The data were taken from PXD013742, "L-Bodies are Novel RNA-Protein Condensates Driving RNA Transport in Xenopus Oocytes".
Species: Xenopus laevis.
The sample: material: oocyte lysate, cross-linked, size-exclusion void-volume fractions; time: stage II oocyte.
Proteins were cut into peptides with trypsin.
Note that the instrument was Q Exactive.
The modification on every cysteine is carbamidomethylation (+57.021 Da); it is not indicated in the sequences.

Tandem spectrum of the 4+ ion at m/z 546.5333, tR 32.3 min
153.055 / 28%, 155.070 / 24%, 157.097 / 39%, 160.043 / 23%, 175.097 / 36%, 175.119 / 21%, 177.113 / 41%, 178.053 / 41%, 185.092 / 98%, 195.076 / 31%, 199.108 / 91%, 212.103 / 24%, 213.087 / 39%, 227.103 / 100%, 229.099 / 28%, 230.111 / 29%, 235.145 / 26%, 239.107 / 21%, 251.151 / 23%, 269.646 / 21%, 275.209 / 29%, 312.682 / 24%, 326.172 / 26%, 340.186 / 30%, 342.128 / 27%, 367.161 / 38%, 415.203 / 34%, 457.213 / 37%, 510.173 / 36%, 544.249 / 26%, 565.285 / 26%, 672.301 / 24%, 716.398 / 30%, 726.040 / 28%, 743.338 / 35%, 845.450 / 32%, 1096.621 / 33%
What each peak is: 275.209 (y2); 716.398 (y6); 845.450 (y7); 185.092 (b2); 415.203 (b4); 544.249 (b5); 672.301 (b6); 743.338 (b7); 157.097 (a2); 340.186 (internal-PLE); 457.213 (internal-PMVE)
Candidate sequences:
  SPMVEQAVQTGPLENQAQKK - high
Molecular formula: C92H155N27O32S | Theoretical neutral mass: 2182.1052 Da | Bond coverage: 8 of 19 | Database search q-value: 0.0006 | Measured neutral mass: 2182.104 Da | Residues whose order the peaks leave open: S1-P2, M3-V4, V8-L13, N15-Q18